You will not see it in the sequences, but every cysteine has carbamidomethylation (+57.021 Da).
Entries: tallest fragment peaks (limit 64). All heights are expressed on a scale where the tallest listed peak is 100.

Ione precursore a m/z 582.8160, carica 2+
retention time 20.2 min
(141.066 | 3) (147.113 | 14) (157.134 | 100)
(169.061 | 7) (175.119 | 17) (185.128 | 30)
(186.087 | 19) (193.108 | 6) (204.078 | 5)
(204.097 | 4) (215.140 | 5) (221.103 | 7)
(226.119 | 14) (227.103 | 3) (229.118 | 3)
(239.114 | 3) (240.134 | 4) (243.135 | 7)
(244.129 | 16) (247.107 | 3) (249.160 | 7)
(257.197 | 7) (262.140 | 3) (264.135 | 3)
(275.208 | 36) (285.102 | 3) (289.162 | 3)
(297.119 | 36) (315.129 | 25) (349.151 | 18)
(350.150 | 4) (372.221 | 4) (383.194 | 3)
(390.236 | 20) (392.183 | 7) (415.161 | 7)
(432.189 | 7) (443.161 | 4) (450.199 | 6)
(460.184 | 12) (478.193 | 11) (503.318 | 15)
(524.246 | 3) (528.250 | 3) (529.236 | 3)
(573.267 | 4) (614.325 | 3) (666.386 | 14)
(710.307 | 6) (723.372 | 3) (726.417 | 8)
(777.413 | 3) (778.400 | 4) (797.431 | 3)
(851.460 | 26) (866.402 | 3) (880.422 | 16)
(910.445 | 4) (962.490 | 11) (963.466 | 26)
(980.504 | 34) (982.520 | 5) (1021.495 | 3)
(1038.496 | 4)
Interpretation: AIEGQYIDKK, very strong, 99%
Mods: none
Elemental formula: C52H85N13O17
Monoisotopic mass: 1163.6186 Da
Error: -1.0 ppm
Matched intensity: 66%
Protein match: Small ribosomal subunit protein uS17 N-terminal domain-containing protein (MMYC01_202868, A0A175W9F2)
Species: Madurella mycetomatis
Peptide ends: one end was not made by the enzyme
Fragment assignments:
147.113  y1
157.134  a2
185.128  b2
186.087  internal GQ
215.140  internal IE-CO
229.118  internal ID
243.135  internal IE
244.129  internal DK
257.197  y2-H2O
275.208  y2
297.119  internal EGQ-H2O
315.129  internal EGQ
349.151  internal GQY
372.221  y3-H2O
390.236  y3
392.183  internal YID
478.193  internal EGQY
503.318  y4
666.386  y5
777.413  y6-NH3
851.460  y7
962.490  y8-H2O
980.504  y8

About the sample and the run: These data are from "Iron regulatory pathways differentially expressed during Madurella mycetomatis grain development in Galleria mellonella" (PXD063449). Material from Madurella mycetomatis was analysed. Experimental condition: strain: MM55; material: mycelia; treatment: iron limitation; time: 7 days; medium: iron-deplete yeast nitrogen base with glucose and glutamine, pH 6.5; extract: SDS lysate, FASP tryptic digest. Proteolysis was carried out with trypsin. Tandem mass spectra were obtained on Q Exactive by means of HCD fragmentation.